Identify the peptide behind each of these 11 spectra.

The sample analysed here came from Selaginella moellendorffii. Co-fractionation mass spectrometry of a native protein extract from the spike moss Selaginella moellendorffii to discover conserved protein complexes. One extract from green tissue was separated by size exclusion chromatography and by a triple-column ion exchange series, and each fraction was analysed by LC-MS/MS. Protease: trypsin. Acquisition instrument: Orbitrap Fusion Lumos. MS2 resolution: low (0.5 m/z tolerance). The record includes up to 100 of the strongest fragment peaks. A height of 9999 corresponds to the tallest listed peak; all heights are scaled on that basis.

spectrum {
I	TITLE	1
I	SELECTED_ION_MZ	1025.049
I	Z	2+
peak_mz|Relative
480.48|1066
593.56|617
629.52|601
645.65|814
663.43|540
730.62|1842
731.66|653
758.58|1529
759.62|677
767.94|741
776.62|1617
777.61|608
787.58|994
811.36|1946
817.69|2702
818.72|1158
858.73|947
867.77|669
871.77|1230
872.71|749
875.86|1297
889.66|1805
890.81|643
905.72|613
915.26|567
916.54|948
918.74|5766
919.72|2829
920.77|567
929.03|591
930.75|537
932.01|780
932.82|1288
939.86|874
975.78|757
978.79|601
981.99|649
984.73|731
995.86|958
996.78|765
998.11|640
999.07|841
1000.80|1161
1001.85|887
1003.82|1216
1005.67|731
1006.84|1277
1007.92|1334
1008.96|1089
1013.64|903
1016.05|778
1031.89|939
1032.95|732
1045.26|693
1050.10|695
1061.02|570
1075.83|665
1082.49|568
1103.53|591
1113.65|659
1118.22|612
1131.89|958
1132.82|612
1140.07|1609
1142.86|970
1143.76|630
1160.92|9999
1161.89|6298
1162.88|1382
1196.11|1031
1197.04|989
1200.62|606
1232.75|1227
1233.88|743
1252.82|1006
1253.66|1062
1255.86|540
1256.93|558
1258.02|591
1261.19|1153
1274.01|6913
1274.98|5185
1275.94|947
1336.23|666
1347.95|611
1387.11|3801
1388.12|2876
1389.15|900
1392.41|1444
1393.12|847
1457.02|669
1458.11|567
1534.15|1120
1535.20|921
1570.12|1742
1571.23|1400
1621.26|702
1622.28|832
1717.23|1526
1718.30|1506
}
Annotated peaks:
* 480.48 = y4
* 593.56 = y5
* 730.62 = y6
* 817.69 = y7
* 918.74 = y8
* 1031.89 = y9
* 1160.92 = y10
* 1274.01 = y11
* 1387.11 = y12
* 1534.15 = y13
* 1621.26 = y14
* 811.36 = y14(2+)
* 875.86 = y15(2+)
* 663.43 = b6
* 776.62 = b7
* 889.66 = b8
* 1131.89 = b10
* 1232.75 = b11
* 1457.02 = b13
* 1570.12 = b14
* 1717.23 = b15
* 1142.86 = y10-H2O
* 1255.86 = y11-H2O
* 1256.93 = y11-NH3
* 758.58 = b7-H2O
* 871.77 = b8-H2O
* 1000.80 = b9-H2O
* 731.66 = y6 isotope
* 777.61 = b7 isotope
* 818.72 = y7 isotope
* 890.81 = b8 isotope
* 919.72 = y8 isotope
* 1001.85 = b9-H2O isotope
* 1032.95 = y9 isotope
* 1132.82 = b10 isotope
* 1161.89 = y10 isotope
* 1233.88 = b11 isotope
* 1274.98 = y11 isotope
* 1388.12 = y12 isotope
* 1458.11 = b13 isotope
* 1535.20 = y13 isotope
* 1571.23 = b14 isotope
* 1622.28 = y14 isotope
* 1718.30 = b15 isotope
Potential peptides:
  GELESFLIEITSHIFSVK, secure

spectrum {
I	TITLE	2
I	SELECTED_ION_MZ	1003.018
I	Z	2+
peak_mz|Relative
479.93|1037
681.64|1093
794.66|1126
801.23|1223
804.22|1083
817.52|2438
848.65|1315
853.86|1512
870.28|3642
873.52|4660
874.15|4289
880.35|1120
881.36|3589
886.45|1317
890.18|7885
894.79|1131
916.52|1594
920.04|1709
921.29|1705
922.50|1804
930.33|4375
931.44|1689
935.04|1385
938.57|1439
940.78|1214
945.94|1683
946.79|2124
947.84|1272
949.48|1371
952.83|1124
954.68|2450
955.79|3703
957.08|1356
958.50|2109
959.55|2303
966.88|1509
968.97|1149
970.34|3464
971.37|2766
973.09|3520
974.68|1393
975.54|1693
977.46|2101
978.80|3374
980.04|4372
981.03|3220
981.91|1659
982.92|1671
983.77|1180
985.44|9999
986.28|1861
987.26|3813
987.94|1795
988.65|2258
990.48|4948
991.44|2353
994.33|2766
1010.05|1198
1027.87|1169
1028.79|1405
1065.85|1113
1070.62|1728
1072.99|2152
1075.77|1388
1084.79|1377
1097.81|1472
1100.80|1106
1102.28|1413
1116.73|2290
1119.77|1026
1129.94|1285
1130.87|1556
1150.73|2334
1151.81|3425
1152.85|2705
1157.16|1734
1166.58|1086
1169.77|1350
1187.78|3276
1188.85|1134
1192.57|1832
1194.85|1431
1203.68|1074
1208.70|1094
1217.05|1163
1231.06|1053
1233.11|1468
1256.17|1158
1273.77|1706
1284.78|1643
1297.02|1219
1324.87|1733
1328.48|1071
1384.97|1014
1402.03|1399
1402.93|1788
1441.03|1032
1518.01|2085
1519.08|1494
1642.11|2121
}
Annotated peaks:
* 817.52 = y7
* 954.68 = y8
* 1324.87 = y11
* 890.18 = y15(2+)
* 922.50 = b8
* 873.52 = b15(2+)
* 994.33 = parent-H2O(2+)
Potential peptides:
  ILHSDDIQEHTLDVEIK, secure

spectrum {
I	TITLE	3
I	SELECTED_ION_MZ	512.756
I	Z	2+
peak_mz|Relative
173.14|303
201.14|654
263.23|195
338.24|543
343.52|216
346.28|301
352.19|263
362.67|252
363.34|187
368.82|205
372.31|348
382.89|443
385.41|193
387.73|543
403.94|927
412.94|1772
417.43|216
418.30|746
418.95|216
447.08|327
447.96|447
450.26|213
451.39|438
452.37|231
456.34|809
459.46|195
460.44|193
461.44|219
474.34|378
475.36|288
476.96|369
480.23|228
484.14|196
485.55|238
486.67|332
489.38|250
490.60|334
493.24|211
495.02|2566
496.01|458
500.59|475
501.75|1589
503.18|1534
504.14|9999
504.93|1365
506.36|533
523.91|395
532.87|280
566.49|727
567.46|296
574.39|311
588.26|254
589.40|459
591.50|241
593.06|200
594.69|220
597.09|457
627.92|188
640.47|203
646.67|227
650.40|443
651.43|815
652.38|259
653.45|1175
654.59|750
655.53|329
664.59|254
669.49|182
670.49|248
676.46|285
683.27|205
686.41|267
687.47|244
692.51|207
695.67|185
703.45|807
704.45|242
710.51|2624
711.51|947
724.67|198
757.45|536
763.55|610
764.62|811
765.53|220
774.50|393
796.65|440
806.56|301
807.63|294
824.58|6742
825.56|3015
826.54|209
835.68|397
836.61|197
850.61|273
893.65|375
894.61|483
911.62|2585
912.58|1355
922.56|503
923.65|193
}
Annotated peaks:
* 338.24 = y2
* 451.39 = y3
* 566.49 = y4
* 653.45 = y5
* 710.51 = y6
* 824.58 = y7
* 412.94 = y7(2+)
* 911.62 = y8
* 456.34 = y8(2+)
* 372.31 = b4
* 459.46 = b5
* 574.39 = b6
* 850.61 = b8
* 692.51 = y6-H2O
* 806.56 = y7-H2O
* 403.94 = y7-H2O(2+)
* 893.65 = y8-H2O
* 669.49 = b7-H2O
* 670.49 = b7-NH3
* 504.14 = parent-H2O(2+)
* 567.46 = y4 isotope
* 711.51 = y6 isotope
* 825.56 = y7 isotope
* 912.58 = y8 isotope
Potential peptides:
  ISNGSDLYR, secure

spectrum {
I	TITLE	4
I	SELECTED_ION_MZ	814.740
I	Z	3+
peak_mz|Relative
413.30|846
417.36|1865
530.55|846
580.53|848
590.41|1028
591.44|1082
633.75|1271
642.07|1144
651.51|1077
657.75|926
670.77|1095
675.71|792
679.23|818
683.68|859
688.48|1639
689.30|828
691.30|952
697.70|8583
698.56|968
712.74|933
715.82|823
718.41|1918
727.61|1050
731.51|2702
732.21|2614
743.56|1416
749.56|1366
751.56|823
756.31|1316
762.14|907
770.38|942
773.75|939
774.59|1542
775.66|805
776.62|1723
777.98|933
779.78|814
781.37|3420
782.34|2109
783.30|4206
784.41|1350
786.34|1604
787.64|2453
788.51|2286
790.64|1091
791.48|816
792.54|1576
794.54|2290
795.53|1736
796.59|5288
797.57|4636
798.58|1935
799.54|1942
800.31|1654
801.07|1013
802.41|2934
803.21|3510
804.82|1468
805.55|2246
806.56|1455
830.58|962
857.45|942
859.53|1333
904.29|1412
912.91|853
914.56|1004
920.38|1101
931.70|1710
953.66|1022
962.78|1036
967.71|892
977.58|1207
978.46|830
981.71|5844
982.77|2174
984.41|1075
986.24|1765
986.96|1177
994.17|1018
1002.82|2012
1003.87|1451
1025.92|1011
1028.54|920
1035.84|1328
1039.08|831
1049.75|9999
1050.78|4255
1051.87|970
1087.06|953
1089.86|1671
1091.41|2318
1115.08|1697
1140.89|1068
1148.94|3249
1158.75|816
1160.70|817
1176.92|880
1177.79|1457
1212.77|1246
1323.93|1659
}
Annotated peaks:
* 675.71 = y7
* 1049.75 = y10
* 731.51 = y13(2+)
* 986.24 = y17(2+)
* 1035.84 = y18(2+)
* 781.37 = y21(3+)
* 981.71 = b9
* 697.70 = b12(2+)
* 803.21 = b14(2+)
* 1148.94 = b21(2+)
* 657.75 = y12(2+) or y17(3+)
* 982.77 = b9 isotope
* 1050.78 = y10 isotope
Potential peptides:
  TLGTVHKEDFHQPNYAGATIDK, secure

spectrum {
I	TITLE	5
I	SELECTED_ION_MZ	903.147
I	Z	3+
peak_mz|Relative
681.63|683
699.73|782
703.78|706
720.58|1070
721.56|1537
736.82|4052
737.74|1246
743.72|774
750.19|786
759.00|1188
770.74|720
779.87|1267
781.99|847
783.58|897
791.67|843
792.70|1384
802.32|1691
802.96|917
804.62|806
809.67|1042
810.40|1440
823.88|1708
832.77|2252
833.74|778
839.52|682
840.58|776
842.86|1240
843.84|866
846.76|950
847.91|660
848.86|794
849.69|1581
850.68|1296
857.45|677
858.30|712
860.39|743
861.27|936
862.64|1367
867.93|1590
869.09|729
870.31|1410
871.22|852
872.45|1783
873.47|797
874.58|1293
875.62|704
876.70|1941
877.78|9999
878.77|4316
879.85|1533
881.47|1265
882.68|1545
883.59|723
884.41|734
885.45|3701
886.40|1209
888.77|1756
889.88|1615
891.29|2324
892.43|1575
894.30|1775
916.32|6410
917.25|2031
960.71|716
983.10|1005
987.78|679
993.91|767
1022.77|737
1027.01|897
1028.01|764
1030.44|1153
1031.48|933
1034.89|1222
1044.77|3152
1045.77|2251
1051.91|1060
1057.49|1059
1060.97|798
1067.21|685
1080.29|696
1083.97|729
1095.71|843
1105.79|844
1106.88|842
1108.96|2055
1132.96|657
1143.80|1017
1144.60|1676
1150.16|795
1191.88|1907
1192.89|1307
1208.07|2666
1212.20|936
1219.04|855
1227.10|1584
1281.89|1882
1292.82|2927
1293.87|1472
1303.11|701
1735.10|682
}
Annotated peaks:
* 743.72 = y6
* 987.78 = y8
* 1044.77 = y9
* 1191.88 = y10
* 1292.82 = y11
* 703.78 = y12(2+)
* 916.32 = y17(2+)
* 1227.10 = y24(2+)
* 681.63 = b7
* 877.78 = b9
* 1303.11 = b14
* 759.00 = b16(2+)
* 832.77 = b17(2+)
* 861.27 = b18(2+)
* 983.10 = b20(2+)
* 1051.91 = b21(2+)
* 1143.80 = b23(2+)
* 1208.07 = b24(2+)
* 699.73 = b15-H2O(2+)
* 750.19 = b16-H2O(2+)
* 878.77 = b9 isotope
* 1045.77 = y9 isotope
* 1192.89 = y10 isotope
* 1293.87 = y11 isotope
Potential peptides:
  VRPGAVTPVPPGSSITFGDEHLAQFK, secure

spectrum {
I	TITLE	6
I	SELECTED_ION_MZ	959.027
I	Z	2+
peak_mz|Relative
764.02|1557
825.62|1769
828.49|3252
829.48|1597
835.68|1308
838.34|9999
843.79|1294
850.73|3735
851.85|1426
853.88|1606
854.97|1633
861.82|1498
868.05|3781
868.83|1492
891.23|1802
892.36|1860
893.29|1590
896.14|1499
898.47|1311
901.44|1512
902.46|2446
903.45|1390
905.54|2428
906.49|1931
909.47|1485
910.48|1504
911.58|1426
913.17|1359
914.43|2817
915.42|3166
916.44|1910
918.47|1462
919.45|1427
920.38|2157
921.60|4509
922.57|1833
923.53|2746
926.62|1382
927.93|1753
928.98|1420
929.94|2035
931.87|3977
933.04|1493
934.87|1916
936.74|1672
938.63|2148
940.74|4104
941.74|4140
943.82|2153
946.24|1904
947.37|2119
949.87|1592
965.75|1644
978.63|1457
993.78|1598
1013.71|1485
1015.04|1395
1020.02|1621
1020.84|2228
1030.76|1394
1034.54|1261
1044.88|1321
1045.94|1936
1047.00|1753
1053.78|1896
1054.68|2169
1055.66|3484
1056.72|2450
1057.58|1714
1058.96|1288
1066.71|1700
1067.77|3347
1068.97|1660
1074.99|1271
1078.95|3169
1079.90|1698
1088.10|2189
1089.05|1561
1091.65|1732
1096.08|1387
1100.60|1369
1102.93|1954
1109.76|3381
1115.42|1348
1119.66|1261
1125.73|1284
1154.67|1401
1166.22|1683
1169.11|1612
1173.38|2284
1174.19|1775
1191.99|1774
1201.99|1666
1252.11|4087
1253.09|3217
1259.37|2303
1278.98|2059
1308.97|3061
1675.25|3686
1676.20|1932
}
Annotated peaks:
* 850.73 = y8
* 965.75 = y9
* 1078.95 = y10
* 1191.99 = y11
* 1278.98 = y12
* 1675.25 = y16
* 838.34 = y16(2+)
* 1067.77 = b10
* 934.87 = b9-H2O
* 851.85 = y8 isotope
* 1079.90 = y10 isotope
* 1676.20 = y16 isotope
Potential peptides:
  NKPGLESLLDSSGAILFR, probable

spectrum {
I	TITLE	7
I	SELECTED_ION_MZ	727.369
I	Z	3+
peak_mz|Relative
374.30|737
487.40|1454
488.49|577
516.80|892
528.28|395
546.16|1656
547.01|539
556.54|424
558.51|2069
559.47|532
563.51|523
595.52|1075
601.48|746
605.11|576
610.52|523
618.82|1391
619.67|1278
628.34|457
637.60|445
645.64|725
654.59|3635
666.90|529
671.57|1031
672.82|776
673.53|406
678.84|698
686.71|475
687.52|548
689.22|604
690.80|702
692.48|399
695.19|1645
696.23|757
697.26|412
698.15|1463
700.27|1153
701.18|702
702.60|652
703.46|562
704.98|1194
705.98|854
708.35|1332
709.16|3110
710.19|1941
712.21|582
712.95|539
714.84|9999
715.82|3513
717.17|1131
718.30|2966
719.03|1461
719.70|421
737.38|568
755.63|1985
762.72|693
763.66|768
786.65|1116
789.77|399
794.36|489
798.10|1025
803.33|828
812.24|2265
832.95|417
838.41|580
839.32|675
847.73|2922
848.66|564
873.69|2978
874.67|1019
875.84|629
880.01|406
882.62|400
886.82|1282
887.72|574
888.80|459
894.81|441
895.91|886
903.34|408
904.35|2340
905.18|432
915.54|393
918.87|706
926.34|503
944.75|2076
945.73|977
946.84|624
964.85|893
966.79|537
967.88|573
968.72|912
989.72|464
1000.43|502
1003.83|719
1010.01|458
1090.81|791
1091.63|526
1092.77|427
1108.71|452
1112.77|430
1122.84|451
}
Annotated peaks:
* 374.30 = y3
* 487.40 = y4
* 558.51 = y5
* 671.57 = y6
* 786.65 = y7
* 873.69 = y8
* 944.75 = y9
* 595.52 = b5
* 1108.71 = b12
* 618.82 = b13(2+)
* 654.59 = b14(2+)
* 698.15 = b15(2+)
* 755.63 = b16(2+)
* 812.24 = b17(2+)
* 847.73 = b18(2+)
* 904.35 = b19(2+)
* 546.16 = b12-H2O(2+)
* 488.49 = y4 isotope
* 559.47 = y5 isotope
* 874.67 = y8 isotope
* 945.73 = y9 isotope
Potential peptides:
  VMVHQPSGGASGQASDIAIQAR, secure

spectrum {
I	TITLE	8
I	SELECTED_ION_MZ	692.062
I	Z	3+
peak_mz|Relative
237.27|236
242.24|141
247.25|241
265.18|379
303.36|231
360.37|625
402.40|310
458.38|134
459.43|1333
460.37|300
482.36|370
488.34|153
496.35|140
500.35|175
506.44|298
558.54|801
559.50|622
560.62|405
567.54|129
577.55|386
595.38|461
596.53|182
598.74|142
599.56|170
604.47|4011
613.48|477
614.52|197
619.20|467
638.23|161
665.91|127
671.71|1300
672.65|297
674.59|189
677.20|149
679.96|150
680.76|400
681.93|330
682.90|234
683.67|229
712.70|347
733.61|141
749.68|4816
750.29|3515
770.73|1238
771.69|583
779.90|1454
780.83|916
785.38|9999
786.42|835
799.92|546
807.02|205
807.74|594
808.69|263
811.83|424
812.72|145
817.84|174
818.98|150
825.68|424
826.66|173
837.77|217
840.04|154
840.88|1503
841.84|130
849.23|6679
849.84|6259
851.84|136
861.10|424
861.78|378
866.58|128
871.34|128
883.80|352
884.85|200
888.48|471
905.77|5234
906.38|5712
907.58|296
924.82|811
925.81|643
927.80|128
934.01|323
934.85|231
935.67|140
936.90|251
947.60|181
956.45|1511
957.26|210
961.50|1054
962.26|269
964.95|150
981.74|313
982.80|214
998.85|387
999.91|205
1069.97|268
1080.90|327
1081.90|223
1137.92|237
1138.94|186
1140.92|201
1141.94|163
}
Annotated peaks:
* 749.68 = y14(2+)
* 785.38 = y15(2+)
* 849.23 = y16(2+)
* 905.77 = y17(2+)
* 604.47 = y17(3+)
* 956.45 = y18(2+)
* 265.18 = b2
Potential peptides:
  YTIQAPAVALFDGLRPTLK, secure

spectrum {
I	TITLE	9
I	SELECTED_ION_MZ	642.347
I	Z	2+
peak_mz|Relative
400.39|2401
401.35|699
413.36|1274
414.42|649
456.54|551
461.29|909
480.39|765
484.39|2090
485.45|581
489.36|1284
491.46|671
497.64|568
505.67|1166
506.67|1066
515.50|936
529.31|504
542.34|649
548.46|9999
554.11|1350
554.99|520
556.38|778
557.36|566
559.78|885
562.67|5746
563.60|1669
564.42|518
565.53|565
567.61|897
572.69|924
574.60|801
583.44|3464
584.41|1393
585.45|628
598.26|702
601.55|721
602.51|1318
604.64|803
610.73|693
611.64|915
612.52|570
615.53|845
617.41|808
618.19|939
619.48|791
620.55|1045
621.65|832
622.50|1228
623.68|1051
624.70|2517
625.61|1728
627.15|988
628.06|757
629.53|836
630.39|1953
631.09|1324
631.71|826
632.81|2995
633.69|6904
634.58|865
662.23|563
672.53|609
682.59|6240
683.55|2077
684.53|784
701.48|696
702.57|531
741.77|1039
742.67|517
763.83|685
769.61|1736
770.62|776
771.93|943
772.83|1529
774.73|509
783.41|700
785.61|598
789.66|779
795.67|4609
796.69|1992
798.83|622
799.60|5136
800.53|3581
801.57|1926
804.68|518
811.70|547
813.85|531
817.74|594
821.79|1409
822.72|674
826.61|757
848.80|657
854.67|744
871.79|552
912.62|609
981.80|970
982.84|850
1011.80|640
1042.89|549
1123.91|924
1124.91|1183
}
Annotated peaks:
* 413.36 = y3
* 484.39 = y4
* 583.44 = y5
* 682.59 = y6
* 795.67 = y7
* 981.80 = y8
* 491.46 = y8(2+)
* 548.46 = y9(2+)
* 489.36 = b4
* 602.51 = b5
* 701.48 = b6
* 565.53 = y5-H2O
* 854.67 = b8-NH3
* 461.29 = a4
* 633.69 = parent-H2O(2+)
* 485.45 = y4 isotope
* 683.55 = y6 isotope
* 796.69 = y7 isotope
Potential peptides:
  TSNWIVVATHR, secure

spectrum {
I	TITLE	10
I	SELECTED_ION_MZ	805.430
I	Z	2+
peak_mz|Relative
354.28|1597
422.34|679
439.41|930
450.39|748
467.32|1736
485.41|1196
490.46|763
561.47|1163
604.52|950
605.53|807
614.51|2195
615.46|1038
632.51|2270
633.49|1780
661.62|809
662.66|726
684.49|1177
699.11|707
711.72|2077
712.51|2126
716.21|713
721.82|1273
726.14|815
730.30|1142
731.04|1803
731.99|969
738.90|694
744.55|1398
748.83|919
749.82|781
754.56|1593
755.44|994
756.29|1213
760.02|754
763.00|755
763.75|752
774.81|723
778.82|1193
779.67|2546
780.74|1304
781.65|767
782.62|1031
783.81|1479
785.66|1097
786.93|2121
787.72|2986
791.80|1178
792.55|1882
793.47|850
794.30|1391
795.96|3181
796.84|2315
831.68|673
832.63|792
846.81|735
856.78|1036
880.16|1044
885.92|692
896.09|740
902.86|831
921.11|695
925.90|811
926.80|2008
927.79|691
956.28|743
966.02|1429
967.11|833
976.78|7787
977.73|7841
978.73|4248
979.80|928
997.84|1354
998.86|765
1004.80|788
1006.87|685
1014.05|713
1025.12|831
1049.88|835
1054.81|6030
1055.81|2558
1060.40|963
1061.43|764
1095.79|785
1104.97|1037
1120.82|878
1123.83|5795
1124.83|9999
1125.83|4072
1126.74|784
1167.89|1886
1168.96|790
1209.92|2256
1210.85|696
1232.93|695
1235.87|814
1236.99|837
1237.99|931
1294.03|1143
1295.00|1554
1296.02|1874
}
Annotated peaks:
* 490.46 = y4
* 561.47 = y5
* 632.51 = y6
* 779.67 = y7
* 926.80 = y8
* 997.84 = y9
* 1054.81 = y10
* 1167.89 = y11
* 1296.02 = y12
* 756.29 = y15(2+)
* 684.49 = b8
* 831.68 = b9
* 1049.88 = b11
* 1120.82 = b12
* 795.96 = parent-H2O(2+)
* 780.74 = y7 isotope
* 927.79 = y8 isotope
* 998.86 = y9 isotope
* 1055.81 = y10 isotope
* 1168.96 = y11 isotope
Potential peptides:
  VSGAQLGAFFAAMAIR, secure

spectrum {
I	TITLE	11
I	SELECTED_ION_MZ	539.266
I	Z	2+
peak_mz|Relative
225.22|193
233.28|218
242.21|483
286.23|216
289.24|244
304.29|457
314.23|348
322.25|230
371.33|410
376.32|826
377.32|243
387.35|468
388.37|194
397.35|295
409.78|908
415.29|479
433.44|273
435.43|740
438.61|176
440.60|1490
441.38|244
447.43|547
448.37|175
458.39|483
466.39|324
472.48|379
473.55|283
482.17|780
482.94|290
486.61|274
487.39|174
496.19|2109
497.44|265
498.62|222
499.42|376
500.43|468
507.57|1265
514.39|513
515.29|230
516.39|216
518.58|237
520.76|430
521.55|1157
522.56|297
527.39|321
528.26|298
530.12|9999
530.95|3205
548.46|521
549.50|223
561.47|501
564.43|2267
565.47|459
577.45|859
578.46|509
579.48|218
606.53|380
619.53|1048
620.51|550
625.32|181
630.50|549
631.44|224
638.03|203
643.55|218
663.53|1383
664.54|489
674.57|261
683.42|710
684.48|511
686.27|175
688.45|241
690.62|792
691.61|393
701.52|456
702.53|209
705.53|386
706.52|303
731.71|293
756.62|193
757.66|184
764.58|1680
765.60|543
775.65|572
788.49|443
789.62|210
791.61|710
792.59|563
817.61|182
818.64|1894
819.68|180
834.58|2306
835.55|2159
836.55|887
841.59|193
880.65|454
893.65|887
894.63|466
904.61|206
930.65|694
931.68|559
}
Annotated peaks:
* 322.25 = y2
* 435.43 = y3
* 564.43 = y4
* 663.53 = y5
* 764.58 = y6
* 893.65 = y7
* 496.19 = y8(2+)
* 314.23 = b3
* 415.29 = b4
* 514.39 = b5
* 304.29 = y2-H2O
* 397.35 = b4-H2O
* 530.12 = parent-H2O(2+)
* 515.29 = b5 isotope
* 565.47 = y4 isotope
* 664.54 = y5 isotope
* 765.60 = y6 isotope
* 894.63 = y7 isotope
Potential peptides:
  SPETVELM[+15.9949]R, secure